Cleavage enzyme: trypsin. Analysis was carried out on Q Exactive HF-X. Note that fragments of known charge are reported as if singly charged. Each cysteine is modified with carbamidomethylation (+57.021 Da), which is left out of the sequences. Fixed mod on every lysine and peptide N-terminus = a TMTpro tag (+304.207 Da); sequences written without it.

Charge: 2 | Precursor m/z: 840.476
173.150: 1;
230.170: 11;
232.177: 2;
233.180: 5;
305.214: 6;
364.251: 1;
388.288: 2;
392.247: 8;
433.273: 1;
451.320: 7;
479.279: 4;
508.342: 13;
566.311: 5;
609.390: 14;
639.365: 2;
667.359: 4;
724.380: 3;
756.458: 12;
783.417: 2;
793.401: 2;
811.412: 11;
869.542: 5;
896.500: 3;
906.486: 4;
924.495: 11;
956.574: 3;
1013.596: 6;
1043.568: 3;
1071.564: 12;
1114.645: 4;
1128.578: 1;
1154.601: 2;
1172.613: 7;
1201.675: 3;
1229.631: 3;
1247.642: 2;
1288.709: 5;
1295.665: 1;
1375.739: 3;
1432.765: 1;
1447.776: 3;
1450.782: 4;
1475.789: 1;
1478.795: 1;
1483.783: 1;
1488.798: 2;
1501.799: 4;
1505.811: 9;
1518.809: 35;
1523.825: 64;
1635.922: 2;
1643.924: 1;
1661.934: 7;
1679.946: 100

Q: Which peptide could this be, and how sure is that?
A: SSSTGSLFTGK, almost certain

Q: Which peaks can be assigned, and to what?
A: 305.214 tag ion, 364.251 a1+, 392.247 b1+, 451.320 y1+, 479.279 b2+, 508.342 y2+, 566.311 b3+, 609.390 y3+, 639.365 a4+, 667.359 b4+, 724.380 b5+, 756.458 y4+, 783.417 a6+, 793.401 b6-H2O+, 811.412 b6+, 869.542 y5+, 896.500 a7+, 906.486 b7-H2O+, 924.495 b7+, 956.574 y6+, 1013.596 y7+, 1043.568 a8+, 1071.564 b8+, 1114.645 y8+, 1154.601 b9-H2O+, 1172.613 b9+, 1201.675 y9+, 1229.631 b10+, 1288.709 y10+, 1679.946 prec+

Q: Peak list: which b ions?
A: b1, b2, b3, b4, b5, b6, b7, b8, b9 and b10.

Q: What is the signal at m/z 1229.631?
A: m/z 1229.631 is b10+: the first 10 residues (SSSTGSLFTG), charge 1+.

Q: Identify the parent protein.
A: trans-L-3-hydroxyproline dehydratase (L3HYPDH, A0A9F2RF74), residues 305 to 315.

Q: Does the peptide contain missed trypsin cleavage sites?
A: No missed cleavages.